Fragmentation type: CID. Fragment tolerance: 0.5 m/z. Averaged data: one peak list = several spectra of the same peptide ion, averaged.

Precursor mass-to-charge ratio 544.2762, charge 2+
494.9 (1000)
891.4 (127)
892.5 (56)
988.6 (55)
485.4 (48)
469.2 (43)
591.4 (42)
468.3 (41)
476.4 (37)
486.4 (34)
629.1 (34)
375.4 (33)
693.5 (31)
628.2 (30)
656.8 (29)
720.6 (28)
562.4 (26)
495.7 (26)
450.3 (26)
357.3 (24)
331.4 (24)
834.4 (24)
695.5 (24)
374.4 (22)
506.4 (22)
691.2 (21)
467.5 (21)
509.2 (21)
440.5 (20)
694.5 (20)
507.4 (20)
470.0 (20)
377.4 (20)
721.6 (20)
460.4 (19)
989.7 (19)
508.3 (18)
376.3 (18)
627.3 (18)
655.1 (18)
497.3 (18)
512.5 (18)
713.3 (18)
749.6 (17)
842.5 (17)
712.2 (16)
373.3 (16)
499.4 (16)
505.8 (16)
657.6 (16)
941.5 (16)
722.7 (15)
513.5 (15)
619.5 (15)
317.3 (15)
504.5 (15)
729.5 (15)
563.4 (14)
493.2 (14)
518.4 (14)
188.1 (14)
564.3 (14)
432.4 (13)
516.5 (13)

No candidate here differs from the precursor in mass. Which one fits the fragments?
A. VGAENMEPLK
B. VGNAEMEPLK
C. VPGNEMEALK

C, i.e. VPGNEMEALK. The b and y ions that match come to 5 for A, 6 for B and 11 for C.

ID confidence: almost certain, 99%
Ion assignments:
* 331.4 = y3 +ALK
* 591.4 = y5 +ME
* 720.6 = y6 +E
* 834.4 = y7 +N
* 891.4 = y8 +G
* 988.6 = y9 +P
* 494.9 = y9^2+
* 628.2 = b6
* 892.5 = y8 isotope
* 989.7 = y9 isotope